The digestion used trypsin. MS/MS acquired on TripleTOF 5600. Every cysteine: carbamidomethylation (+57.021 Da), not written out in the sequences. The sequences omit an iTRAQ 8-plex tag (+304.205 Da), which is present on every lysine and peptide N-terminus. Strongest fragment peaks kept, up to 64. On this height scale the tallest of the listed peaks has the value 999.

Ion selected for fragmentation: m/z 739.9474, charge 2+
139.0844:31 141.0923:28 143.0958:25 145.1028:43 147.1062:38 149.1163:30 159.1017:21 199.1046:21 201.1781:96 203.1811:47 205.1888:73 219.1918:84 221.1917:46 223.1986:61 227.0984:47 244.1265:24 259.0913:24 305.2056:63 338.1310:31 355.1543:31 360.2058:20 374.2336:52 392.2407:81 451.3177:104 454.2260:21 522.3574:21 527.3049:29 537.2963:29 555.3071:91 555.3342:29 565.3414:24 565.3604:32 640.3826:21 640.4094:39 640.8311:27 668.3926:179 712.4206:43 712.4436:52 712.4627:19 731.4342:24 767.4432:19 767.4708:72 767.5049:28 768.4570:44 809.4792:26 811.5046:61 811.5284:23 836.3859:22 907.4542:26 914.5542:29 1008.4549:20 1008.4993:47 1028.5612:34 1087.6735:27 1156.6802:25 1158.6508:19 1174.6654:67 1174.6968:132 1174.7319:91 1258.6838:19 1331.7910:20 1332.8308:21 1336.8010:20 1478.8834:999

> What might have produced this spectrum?
SYIVFNK
Confidence in the match: high

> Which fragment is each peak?
  392.2407 b(1)
  451.3177 y(1)
  527.3049 a(2)
  537.2963 b(2)-H2O
  555.3071 b(2)
  565.3604 y(2)
  640.4094 a(3)
  668.3926 b(3)
  712.4206 y(3)
  731.4342 prec-NH3²⁺
  767.4708 b(4)
  811.5046 y(4)
  1028.5612 b(6)
  1478.8834 prec